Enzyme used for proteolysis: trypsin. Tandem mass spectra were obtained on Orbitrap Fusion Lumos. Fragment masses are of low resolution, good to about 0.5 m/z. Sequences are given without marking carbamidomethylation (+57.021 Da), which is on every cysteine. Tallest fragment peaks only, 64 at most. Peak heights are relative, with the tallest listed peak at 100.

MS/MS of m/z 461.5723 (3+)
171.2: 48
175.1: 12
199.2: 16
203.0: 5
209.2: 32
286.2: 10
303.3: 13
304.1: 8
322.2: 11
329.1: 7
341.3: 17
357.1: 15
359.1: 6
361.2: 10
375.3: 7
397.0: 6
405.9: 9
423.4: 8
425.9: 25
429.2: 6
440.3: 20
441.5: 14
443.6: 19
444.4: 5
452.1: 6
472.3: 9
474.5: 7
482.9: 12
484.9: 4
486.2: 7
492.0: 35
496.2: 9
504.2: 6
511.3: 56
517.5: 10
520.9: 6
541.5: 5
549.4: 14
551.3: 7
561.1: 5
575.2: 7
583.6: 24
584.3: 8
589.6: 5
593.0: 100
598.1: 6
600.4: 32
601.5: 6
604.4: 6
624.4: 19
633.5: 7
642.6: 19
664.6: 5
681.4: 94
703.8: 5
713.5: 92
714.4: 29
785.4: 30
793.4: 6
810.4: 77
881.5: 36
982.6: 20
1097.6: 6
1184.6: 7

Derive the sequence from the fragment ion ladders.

Taking the precursor at m/z 461.5723 with its charge of 3+, we get a neutral mass of 1381.695 Da.

From a start of water plus a proton (19.018), the y ions read from the C-terminal end:
y1 175.1: +156.1 = R
y2 303.3: +128.2 = K/Q
y3 440.3: +137.0 = H
y4 511.3: +71.0 = A
y5 624.4: +113.1 = L/I
y6 681.4: +57.0 = G
y7 810.4: +129.0 = E
y8 881.5: +71.1 = A
y9 982.6: +101.1 = T
y10 1097.6: +115.0 = D
y11 1184.6: +87.0 = S
Spacing between the final y ion and MH+: 198.1 = a gap that fits P + T, or V + V (order open)

Take a proton (1.007) as the start and read the b series from the N-terminus:
b2 199.2: +198.2 = a gap that fits P + T, or V + V (order open)
b3 286.2: +87.0 = S

What the steps support is <gap 198.2>SDTAEGLAH(K/Q)R; they leave the rest open. L is written for L/I.

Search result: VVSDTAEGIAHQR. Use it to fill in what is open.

- VV: calculated 198.137, observed 198.2
Peptide mass: 1381.695 Da (calculated).

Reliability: 0.99
Labelled peaks: 175.1 (y1), 303.3 (y2), 440.3 (y3), 511.3 (y4), 624.4 (y5), 681.4 (y6), 341.3 (y6 2+), 810.4 (y7), 405.9 (y7 2+), 881.5 (y8), 441.5 (y8 2+), 982.6 (y9), 492.0 (y9 2+), 1097.6 (y10), 549.4 (y10 2+), 1184.6 (y11), 593.0 (y11 2+), 642.6 (y12 2+), 199.2 (b2), 286.2 (b3), 472.3 (b10 2+), 793.4 (y7-NH3), 482.9 (y9-H2O 2+), 633.5 (y12-H2O 2+), 171.2 (a2)